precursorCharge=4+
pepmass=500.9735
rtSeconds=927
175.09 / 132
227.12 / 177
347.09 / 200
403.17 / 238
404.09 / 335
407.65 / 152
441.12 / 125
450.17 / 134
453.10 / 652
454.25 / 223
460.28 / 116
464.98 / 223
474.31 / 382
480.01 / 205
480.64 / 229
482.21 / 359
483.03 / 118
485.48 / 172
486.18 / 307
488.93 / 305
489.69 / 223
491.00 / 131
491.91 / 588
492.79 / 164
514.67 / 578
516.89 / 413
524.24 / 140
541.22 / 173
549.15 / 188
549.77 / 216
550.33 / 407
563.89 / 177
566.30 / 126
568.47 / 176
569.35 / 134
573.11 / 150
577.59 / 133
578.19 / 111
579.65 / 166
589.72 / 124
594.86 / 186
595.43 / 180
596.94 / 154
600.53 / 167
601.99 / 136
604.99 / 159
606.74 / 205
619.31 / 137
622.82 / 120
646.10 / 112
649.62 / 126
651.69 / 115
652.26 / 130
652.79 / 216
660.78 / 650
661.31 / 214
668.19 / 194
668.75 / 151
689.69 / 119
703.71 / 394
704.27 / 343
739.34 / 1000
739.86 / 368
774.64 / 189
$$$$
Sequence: VMEHVDDHDSGIAAAPEHA - 80%
Labelled peaks: 227.12 y2; 453.10 y4; 524.24 y5; 595.43 y6; 646.10 y13++; 482.21 b8++; 668.19 b12++; 704.27 b13++; 739.34 b14++; 454.25 y4 13C

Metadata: The study's record names Halobacterium salinarum and Homo sapiens. Experimental condition: strain: NRC-1; material: gas vesicle-depleted cell lysate; medium: complex Halobacterium medium with trace metals (CM+). Digestion was done with trypsin. Fragmentation was carried out by CID, with LTQ Orbitrap as the instrument. MS2 resolution: low (0.5 m/z tolerance).